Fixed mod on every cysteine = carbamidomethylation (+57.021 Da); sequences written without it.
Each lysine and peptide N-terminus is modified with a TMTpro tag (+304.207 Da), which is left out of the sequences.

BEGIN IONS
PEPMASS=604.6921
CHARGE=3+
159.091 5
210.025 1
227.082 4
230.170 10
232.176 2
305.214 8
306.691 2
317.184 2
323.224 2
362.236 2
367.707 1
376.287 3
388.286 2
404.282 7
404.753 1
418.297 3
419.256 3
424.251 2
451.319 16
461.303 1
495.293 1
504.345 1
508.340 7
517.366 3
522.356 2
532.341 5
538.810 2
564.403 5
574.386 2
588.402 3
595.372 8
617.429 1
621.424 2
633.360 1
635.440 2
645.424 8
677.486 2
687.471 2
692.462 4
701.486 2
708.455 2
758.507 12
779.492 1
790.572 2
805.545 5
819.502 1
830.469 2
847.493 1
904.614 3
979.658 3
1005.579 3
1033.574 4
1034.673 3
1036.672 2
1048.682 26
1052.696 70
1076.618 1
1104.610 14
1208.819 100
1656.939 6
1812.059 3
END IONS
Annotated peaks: 451.319 is y1, 508.340 is y2, 595.372 is y3, 708.455 is y4, 779.492 is y5, 633.360 is b3, 317.184 is b3^2, 367.707 is b4^2, 847.493 is b5, 424.251 is b5^2, 1033.574 is b6, 1104.610 is b7, 830.469 is b5-NH3, 819.502 is a5, 1005.579 is a6, 1076.618 is a7, 1812.059 is prec, 159.091 is immonium W, 305.214 is whole tag
Top candidate: RGDTLWAISGK
ID confidence: firm, 99%
Formula: C69[13C]14H136N18[15N]4O22; Share of listed intensity explained: 21%; Neutral mass: 1811.054 Da; Order not fixed by the main ion series: R1-D3

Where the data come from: Enzyme: trypsin. The experiment used Orbitrap Exploris 480 as its mass spectrometer. Fragment m/z values are singly charged equivalents where a charge could be assigned, and as recorded otherwise.